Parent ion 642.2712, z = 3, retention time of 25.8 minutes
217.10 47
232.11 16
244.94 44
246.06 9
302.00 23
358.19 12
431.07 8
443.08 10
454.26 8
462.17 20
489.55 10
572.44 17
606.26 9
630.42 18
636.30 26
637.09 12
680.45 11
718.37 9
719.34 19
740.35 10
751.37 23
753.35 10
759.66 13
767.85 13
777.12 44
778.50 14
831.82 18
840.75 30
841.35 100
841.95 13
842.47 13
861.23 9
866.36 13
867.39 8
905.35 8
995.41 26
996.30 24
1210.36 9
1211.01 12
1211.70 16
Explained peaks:
  841.35 y16++
  217.10 a2
  244.94 b2
  777.12 y14++
  636.30 y6
  995.41 y9
  751.37 y7
  302.00 b3
  462.17 y4
  719.34 y13++
  831.82 y16-H2O++
  232.11 y2
  866.36 y8
  767.85 y14-H2O++
  1210.36 y11
  606.26 y11++
  867.39 y8 13C
  905.35 y17++
Proposed sequence: DEGADNLSKEDDSSTEGR [99%]
Chemical formula: C73H117N23O38
Calculated mass: 1923.7930 Da
Mass error: -0.6 ppm
Explained intensity: 62%
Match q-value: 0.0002
From protein: Protein PEP-RELATED DEVELOPMENT ARRESTED 1, chloroplastic (PRDA1, Q1H5E9)
Location: 316-333
Protein's organism: Arabidopsis thaliana
Observed mass: 1923.792 Da
Order taken from the database: N6-L7, S8-K9, T15-E16, G17-R18

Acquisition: The sample originates from Arabidopsis thaliana. Sample details: genotype: DCS6 overexpression (YFP tag); treatment: immunoprecipitation bait DCS6 (YFP tag). For digestion, trypsin was used. The measurements used Orbitrap Fusion as the mass spectrometer and HCD for fragmentation. Fragment m/z values are accurate only to about 0.5.